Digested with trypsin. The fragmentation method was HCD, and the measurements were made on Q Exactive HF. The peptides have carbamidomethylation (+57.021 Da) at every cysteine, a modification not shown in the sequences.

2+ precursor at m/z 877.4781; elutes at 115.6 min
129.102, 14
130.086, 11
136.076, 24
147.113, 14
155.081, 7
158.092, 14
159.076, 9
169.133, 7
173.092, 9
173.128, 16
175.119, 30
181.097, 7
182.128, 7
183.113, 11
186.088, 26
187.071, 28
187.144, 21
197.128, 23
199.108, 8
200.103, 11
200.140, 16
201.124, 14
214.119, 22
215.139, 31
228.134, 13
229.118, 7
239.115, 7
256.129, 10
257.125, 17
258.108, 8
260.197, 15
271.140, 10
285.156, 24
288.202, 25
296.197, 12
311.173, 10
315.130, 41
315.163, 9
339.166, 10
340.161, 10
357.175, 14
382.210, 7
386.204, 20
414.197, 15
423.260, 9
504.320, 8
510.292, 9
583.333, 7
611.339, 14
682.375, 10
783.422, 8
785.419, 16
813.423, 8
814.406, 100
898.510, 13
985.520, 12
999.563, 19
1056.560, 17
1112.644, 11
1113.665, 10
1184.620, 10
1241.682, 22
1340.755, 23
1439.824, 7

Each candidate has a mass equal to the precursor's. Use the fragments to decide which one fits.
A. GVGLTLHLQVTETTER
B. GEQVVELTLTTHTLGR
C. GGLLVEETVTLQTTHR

Chosen: B (GEQVVELTLTTHTLGR). Matched b and y fragment ions: 2 for A, 12 for B and 3 for C.

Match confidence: 99%
Assignments: 315.130 = b3, 175.119 = y1, 187.071 = b2, 1340.755 = y12, 1241.682 = y11, 386.204 = a4, 999.563 = y9, 785.419 = y7, 414.197 = b4, 158.092 = y1-NH3, 357.175 = internal-EQV, 898.510 = y8, 1112.644 = y10, 339.166 = internal-EQV-H2O, 340.161 = internal-TTH, 159.076 = a2, 583.333 = y5, 1439.824 = y13
Probably mixed in: LTVNAAQATTTATSYLK [z=2] - 147.113 = y1, 215.139 = b2, 260.197 = y2, 423.260 = y3, 510.292 = y4, 611.339 = y5, 682.375 = y6, 783.422 = y7, 985.520 = y9, 1056.560 = y10, 1184.620 = y11